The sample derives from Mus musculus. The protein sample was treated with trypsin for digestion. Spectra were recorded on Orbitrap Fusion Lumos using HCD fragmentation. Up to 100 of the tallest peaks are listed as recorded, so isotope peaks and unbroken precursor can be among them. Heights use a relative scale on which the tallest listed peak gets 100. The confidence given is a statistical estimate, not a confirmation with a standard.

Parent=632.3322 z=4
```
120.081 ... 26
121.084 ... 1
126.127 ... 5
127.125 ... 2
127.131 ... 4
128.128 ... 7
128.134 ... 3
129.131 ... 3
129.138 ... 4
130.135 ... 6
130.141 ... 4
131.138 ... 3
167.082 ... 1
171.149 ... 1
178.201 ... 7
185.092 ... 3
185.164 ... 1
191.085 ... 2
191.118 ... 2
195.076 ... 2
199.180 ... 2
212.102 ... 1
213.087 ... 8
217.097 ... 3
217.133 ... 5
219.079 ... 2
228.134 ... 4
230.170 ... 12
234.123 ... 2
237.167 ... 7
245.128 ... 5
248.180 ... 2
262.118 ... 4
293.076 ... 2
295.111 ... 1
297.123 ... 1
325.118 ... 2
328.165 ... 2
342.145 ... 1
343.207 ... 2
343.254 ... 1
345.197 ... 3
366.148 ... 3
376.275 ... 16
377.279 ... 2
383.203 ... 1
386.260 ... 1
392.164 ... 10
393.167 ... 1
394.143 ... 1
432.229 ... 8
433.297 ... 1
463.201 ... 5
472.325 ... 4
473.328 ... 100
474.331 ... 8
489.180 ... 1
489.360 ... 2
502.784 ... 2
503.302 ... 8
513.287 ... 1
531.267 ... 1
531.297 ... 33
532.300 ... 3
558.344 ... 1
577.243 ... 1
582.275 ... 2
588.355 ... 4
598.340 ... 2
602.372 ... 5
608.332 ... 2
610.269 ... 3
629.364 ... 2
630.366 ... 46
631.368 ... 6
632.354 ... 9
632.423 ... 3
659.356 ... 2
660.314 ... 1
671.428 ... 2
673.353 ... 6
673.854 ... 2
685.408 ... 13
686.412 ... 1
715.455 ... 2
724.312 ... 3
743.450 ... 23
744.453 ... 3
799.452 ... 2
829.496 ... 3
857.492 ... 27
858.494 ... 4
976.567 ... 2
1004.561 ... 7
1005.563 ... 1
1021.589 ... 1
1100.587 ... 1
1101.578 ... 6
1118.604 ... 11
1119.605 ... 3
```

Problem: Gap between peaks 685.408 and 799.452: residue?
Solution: A difference of 114.044 is observed; it matches asparagine (N), residue mass 114.043.

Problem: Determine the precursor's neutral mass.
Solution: Mass (neutral) 2525.300 Da, computed as (m/z − 1.00728) × 4.

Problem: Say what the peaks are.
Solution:
376.275: y1
473.328: y2
237.167: y2²⁺
588.355: y3
685.408: y4
343.207: y4²⁺
799.452: y5
345.197: b1
432.229: b2
531.297: b3
630.366: b4
743.450: b5
857.492: b6
1004.561: b7
1118.604: b8
513.287: b3-H2O
1100.587: b8-H2O
1101.578: b8-NH3
503.302: a3
602.372: a4
715.455: a5
829.496: a6
976.567: a7
185.092: PD-CO internal
191.085: M[Oxidation]A-CO internal
212.102: NP internal
213.087: PD internal
217.133: PF-CO internal
219.079: M[Oxidation]A internal
228.134: LN internal
234.123: NF-CO internal
245.128: PF internal
262.118: NF internal
295.111: FM[Oxidation] internal
366.148: FM[Oxidation]A internal
392.164: PFM[Oxidation] internal
463.201: PFM[Oxidation]A internal
610.269: PFM[Oxidation]AF internal
724.312: PFM[Oxidation]AFN internal
120.081: F immonium
230.170: whole tag
126.127: reporter
127.125: reporter
127.131: reporter
128.128: reporter
128.134: reporter
129.131: reporter
129.138: reporter
130.135: reporter
130.141: reporter
131.138: reporter
121.084: F immonium+i
377.279: y1+i
393.167: PFM[Oxidation] internal+i
474.331: y2+i
532.300: b3+i
631.368: b4+i
686.412: y4+i
744.453: b5+i
858.494: b6+i
1005.563: b7+i
1119.605: b8+i

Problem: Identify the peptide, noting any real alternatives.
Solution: [TMT6plex]-DSVVLNFNPFM[Oxidation]AFNPDPK[TMT6plex]
Match probability: 0.99

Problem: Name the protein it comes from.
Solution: Carnitine O-palmitoyltransferase 2, mitochondrial (Cpt2, P52825), residues 125 to 142.